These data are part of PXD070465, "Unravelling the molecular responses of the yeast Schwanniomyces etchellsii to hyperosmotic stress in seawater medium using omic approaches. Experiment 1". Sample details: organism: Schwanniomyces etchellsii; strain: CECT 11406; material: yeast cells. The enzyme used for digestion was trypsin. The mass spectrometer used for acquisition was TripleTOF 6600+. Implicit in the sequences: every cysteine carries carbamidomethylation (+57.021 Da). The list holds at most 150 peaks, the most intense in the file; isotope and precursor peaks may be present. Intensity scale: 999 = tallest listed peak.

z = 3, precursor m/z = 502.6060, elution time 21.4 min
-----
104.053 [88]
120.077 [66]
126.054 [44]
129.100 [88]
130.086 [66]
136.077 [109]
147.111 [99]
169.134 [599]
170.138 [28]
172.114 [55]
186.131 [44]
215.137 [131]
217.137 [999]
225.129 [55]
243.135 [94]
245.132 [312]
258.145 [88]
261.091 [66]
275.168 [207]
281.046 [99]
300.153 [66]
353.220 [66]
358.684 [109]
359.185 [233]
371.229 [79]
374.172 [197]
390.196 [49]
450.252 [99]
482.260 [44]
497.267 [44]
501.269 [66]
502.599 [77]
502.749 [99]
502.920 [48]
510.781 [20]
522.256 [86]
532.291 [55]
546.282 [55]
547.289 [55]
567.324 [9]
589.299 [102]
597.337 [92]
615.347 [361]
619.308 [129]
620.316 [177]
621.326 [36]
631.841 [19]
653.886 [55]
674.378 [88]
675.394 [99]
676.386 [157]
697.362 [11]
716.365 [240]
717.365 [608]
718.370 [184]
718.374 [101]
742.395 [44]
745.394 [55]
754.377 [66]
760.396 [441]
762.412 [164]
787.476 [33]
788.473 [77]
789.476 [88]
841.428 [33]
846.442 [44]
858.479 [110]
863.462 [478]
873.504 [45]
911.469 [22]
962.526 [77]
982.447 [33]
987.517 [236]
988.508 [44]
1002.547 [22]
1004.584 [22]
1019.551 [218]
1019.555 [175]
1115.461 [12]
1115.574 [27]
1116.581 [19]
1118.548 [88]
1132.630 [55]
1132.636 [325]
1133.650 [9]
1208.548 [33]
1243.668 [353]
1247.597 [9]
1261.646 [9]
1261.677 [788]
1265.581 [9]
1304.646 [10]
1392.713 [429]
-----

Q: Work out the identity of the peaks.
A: {"217.137": "a2+", "1261.677": "y11+", "863.462": "y7+", "1392.713": "y12+", "615.347": "y5+", "1243.668": "y11-H2O+", "1132.636": "y10+", "245.132": "b2+", "1019.551": "y9+", "275.168": "y2+", "374.172": "b3+", "762.412": "y6+", "215.137": "int EL-CO", "147.111": "y1+", "243.135": "int EL", "597.337": "y5-H2O+", "129.100": "y1-H2O+", "104.053": "imm M", "258.145": "y2-NH3+", "371.229": "int LGVT", "962.526": "y8+", "130.086": "y1-NH3+", "300.153": "int ELG", "261.091": "int ME", "745.394": "y6-NH3+", "390.196": "y3+", "846.442": "y7-NH3+", "988.508": "b9+"}

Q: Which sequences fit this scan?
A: LMELGVTFPKDQK (confidence 0.99)

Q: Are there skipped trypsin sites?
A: Missed sites: 1, after K10.

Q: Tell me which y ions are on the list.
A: y1, y2, y3, y5, y6, y7, y8, y9, y10, y11 and y12.

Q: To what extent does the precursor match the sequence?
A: Compared with the calculated m/z (502.6059), the error amounts to +0.1 ppm.

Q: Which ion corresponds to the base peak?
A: It is a2+ at m/z 217.137: the first 2 residues (LM), charge 1+, minus CO.